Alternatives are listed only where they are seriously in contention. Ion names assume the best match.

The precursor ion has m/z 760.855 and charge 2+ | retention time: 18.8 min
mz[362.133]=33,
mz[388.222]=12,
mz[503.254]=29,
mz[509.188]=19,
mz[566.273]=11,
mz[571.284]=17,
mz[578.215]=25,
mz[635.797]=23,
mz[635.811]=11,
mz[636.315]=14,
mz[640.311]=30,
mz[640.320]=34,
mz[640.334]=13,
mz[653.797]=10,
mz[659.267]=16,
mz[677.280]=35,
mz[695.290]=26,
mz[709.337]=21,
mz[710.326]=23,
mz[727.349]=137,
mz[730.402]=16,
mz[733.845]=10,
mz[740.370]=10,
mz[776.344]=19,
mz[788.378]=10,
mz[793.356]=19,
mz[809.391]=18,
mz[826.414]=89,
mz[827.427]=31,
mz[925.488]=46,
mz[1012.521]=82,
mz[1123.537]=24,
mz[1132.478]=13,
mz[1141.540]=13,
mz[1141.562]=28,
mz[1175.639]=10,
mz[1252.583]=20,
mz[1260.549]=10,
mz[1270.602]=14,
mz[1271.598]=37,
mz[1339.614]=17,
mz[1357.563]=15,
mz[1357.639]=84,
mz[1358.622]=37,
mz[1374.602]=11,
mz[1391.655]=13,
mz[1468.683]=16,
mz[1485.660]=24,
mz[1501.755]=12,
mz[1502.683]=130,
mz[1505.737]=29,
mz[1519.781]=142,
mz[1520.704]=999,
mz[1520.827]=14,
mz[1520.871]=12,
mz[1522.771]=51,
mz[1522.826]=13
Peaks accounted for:
  503.254 y(4)
  640.320 y(5)
  727.349 y(6)
  826.414 y(7)
  925.488 y(8)
  1012.521 y(9)
  1141.562 y(10)
  571.284 y(10)++
  1270.602 y(11)
  635.811 y(11)++
  1357.639 y(12)
  509.188 b(4)
  695.290 b(6)
  1260.549 b(11)
  1374.602 b(12)
  709.337 y(6)-H2O
  710.326 y(6)-NH3
  809.391 y(7)-NH3
  1252.583 y(11)-H2O
  1339.614 y(12)-H2O
  362.133 b(3)-H2O
  578.215 b(5)-H2O
  677.280 b(6)-H2O
  776.344 b(7)-H2O
  1357.563 b(12)-NH3
  1520.704 prec
  636.315 y(11)++ 13C
Ranking:
1) YSEESVVSHNQNK, 99%
Elemental formula: C63H97N19O25
Matched intensity: 70%
Backbone bonds with an ion: 11 of 12
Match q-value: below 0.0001
Protein match: Thymidine kinase (tdk, A0A3M7TC34)
Species: Chryseobacterium nematophagum
Residues the ladder does not order: N10-Q11

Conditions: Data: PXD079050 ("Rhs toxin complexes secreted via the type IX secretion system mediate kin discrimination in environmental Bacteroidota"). Source organism: Chryseobacterium nematophagum. Proteins were subjected to digestion with trypsin. Instrument used: timsTOF HT.